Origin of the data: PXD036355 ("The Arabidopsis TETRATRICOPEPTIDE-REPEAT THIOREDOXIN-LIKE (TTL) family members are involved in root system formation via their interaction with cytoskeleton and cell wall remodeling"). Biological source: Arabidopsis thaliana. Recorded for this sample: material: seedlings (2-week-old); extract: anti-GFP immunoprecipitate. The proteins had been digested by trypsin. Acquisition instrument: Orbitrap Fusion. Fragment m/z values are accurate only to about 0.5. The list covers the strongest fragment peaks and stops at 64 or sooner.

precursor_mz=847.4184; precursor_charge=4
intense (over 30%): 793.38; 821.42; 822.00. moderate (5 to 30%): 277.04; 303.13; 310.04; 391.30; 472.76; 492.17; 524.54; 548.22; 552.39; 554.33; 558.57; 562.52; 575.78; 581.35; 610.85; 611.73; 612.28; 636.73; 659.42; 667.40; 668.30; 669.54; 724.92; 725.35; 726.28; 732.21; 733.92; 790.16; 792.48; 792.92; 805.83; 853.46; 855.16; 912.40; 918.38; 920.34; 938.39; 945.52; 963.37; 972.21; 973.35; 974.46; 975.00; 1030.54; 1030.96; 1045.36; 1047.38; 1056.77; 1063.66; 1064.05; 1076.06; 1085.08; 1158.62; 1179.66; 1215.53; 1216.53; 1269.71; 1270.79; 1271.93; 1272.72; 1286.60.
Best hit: DPNEKRDHMVLLEFVTAAGITH[Carbamidomethyl]GMDELYK, less likely, 35%; else something unlisted, more likely than not, 65%
Observed mass: 3385.644 Da
Fragment assignments: 310.04: y2 | 575.78: y9²⁺ or b14³⁺ | 611.73: b10²⁺ | 668.30: b11²⁺ | 724.92: b12²⁺ | 793.38: y21-H2O³⁺ or y21-NH3³⁺ | 855.16: y7 or b7 | 912.40: b15²⁺